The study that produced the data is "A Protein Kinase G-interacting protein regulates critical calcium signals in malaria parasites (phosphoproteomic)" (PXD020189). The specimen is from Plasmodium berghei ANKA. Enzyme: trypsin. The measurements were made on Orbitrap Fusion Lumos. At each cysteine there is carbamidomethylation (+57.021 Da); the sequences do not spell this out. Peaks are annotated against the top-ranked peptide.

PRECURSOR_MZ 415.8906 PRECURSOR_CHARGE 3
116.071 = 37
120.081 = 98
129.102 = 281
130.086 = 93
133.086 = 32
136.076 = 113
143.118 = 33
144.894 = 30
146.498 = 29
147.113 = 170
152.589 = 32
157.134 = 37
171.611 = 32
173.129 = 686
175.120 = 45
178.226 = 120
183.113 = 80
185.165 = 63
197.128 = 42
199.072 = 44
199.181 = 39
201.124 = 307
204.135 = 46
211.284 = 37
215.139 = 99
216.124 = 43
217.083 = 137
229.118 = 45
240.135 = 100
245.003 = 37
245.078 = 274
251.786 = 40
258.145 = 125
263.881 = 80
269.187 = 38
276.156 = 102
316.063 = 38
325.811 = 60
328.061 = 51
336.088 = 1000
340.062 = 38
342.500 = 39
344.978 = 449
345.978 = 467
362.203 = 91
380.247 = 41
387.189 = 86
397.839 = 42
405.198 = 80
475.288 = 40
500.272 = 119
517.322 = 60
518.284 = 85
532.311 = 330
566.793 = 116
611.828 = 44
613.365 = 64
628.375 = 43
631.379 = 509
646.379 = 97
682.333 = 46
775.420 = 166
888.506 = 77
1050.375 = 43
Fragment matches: y1-H2O+ 129.10, y1-NH3+ 130.09, y1+ 147.11, a2+ 201.12, b2+ 229.12, y2-H2O+ 258.15, y2+ 276.16, y3-H2O+ 387.19, y3+ 405.20, y4-H2O+ 500.27, y4+ 518.28, y9++ 566.79, y5+ 646.38, y6+ 775.42, y7+ 888.51
Assignment: LDELEKIEEK
Confidence: confident, 99%
Modifications: none
Formula: C54H92N12O21
Theoretical neutral mass: 1244.6500 Da
Share of listed intensity explained: 24%
Organism: Plasmodium berghei
Neutral mass: 1244.650 Da
Stretches of unproven order: none